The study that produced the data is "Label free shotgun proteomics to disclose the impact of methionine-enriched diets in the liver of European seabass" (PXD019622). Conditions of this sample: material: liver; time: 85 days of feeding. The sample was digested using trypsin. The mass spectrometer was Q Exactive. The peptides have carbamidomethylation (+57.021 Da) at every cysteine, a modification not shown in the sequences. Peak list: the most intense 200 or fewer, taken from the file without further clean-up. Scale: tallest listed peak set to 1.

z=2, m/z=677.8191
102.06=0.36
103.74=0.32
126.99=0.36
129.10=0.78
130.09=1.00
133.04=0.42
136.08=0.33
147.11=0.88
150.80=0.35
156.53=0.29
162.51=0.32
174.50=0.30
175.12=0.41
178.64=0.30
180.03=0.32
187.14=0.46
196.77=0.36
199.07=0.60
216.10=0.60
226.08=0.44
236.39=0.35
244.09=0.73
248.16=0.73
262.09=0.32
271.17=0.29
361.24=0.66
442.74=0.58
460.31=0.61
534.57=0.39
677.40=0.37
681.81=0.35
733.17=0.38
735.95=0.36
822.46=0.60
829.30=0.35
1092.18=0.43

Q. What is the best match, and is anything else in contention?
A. NECENTFVLTK - 99%

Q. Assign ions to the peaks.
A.
E immonium	102.06
y1-H2O	129.10
y1-NH3	130.09
C(cam) immonium	133.04
y1	147.11
a2	216.10
b2-H2O	226.08
b2	244.09
y2	248.16
y3	361.24
y4	460.31
y7	822.46